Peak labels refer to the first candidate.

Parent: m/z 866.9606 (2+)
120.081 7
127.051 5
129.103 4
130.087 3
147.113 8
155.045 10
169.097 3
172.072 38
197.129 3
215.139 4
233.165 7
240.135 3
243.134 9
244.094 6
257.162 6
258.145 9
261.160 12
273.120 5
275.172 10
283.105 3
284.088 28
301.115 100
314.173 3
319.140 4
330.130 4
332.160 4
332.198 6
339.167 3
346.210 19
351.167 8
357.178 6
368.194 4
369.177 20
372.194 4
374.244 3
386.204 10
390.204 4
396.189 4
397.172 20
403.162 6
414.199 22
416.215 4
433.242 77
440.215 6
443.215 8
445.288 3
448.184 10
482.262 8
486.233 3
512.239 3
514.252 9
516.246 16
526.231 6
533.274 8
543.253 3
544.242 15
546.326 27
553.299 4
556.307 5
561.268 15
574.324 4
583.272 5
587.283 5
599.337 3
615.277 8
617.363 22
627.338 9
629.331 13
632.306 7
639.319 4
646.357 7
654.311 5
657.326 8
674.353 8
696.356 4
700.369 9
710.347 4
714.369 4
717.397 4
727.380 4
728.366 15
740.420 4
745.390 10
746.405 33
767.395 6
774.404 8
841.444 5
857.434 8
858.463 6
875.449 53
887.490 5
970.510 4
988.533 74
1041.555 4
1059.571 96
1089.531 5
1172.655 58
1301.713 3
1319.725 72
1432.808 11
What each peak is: 147.113 is y1 +K, 275.172 is y2 +Q, 346.210 is y3 +A, 433.242 is y4 +S, 546.326 is y5 +I, 617.363 is y6 +A, 746.405 is y7 +E, 875.449 is y8 +E, 988.533 is y9 +L, 1059.571 is y10 +A, 1172.655 is y11 +L, 1319.725 is y12 +F, 1432.808 is y13 +I, 172.072 is b2 +GN, 301.115 is b3 +E, 414.199 is b4 +I, 561.268 is b5 +F, 674.353 is b6 +L, 745.390 is b7 +A, 129.103 is y1-18, 130.087 is y1-17, 257.162 is y2-18, 258.145 is y2-17, 416.215 is y4-17, 857.434 is y8-18, 1041.555 is y10-18, 1301.713 is y12-18, 155.045 is b2-17, 283.105 is b3-18, 284.088 is b3-17, 396.189 is b4-18, 397.172 is b4-17, 543.253 is b5-18, 544.242 is b5-17, 657.326 is b6-17, 727.380 is b7-18, 728.366 is b7-17, 841.444 is b8-17, 273.120 is a3, 386.204 is a4, 533.274 is a5, 646.357 is a6, 717.397 is a7, 215.139 is int. EI-28, 233.165 is int. IF-28, 243.134 is int. EI, 244.094 is int. NE, 261.160 is int. IF, 314.173 is int. ALE, 330.130 is int. EEA, 332.198 is int. FLA, 339.167 is int. NEI-18, 357.178 is int. NEI, 372.194 is int. EIF-18, 374.244 is int. IFL, 390.204 is int. EIF, 443.215 is int. ALEE, 120.081 is imm. F
Interpretation: GNEIFLALEEAISAQK
P(correct): 0.98
Other possibilities: n/a
Formula: C77H125N19O26; Monoisotopic mass: 1731.9043 Da; Share of listed intensity explained: 80%

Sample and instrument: Organism(s): Homo sapiens. The method of fragmentation was HCD.